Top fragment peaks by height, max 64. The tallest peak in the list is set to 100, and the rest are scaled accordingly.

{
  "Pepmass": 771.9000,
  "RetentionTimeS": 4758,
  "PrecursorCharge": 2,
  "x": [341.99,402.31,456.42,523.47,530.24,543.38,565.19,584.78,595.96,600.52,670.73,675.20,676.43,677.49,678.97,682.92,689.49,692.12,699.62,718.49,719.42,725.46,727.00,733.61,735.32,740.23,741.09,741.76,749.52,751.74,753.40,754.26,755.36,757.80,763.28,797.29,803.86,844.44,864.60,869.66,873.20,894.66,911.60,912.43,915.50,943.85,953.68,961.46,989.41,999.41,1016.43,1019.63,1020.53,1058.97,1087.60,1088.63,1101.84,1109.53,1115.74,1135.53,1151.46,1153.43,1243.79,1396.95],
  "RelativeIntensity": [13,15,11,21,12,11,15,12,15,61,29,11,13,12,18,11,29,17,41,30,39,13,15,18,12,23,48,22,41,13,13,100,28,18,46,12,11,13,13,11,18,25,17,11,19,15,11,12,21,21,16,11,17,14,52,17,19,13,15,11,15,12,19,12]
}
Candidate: ADIGVAM(ox)GIVGSDVSK(+8), 99%
Modifications: oxidation on M7 and a heavy SILAC label on K16
Molecular formula: C58[13C]6H111N15[15N]2O24S
Cleavages seen: 7 of 15
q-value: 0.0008
From protein: Sodium/potassium-transporting ATPase subunit alpha-1 (Atp1a1, Q8VDN2)
Protein positions: 728-743
Species: Mus musculus
Order taken from the database: A1-D2, G4-V5, A6-M7, G8-I9, S12-K16
Matched peaks:
ion	m/z
y5	543.38
y6 +G	600.52
y7 +V	699.62
y9 +GI	869.66
y11 +AM(ox)	1087.60
y13 +GV	1243.79
y14^2+ +I	678.97
b9	844.44
y4 or b5	456.42
precursor-H2O^2+	763.28
y11 isotope	1088.63

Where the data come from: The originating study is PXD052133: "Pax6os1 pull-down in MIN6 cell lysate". The material is from Mus musculus. Recorded for this sample: strain: MIN6; material: cell lysate; treatment: RNA pull-down; bait: Pax6os1 (heavy) mixed with Slc16a1 3' UTR control (light). Proteins were subjected to digestion with trypsin. Instrument: Orbitrap Fusion, CID. Fragments were measured at unit resolution, so match them within 0.5 m/z.